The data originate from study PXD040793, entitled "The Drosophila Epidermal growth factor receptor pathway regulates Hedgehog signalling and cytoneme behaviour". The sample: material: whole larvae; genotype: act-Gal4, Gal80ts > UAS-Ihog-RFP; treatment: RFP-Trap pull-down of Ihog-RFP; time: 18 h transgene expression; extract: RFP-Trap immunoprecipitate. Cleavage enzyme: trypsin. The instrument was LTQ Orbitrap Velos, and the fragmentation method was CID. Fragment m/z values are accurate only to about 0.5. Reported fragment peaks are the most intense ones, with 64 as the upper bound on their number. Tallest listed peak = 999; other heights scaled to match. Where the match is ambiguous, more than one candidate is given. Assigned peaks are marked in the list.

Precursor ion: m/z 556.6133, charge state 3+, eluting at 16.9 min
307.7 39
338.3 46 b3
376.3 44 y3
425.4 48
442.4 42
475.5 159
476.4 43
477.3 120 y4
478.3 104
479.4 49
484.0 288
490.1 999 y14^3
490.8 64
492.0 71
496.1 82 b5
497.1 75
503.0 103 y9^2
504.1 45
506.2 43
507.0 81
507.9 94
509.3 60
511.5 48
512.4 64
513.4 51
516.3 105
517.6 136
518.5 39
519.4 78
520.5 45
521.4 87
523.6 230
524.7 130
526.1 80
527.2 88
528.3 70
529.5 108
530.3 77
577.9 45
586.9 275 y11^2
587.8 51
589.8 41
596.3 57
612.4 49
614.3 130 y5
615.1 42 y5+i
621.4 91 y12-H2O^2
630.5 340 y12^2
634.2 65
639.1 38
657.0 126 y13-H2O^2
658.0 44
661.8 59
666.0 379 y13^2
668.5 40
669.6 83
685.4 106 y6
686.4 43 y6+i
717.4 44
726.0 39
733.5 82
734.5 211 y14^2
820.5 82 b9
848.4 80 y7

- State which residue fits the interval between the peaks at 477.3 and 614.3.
  Gap of 137.0 observed, consistent with residue mass 137.1 for histidine (H).

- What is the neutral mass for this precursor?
  1666.818 Da, the result of (m/z minus 1.00728) times 3.

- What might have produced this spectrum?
  VTHASPAGVYAHTSNR, 99%

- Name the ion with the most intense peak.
  The signal at m/z 490.1 is annotated y14^3: the last 14 residues (HASPAGVYAHTSNR), charge 3+.

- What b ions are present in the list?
  b3, b5 and b9.

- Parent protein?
  alkaline phosphatase (Alp1, M9PD70), residues 184 to 199.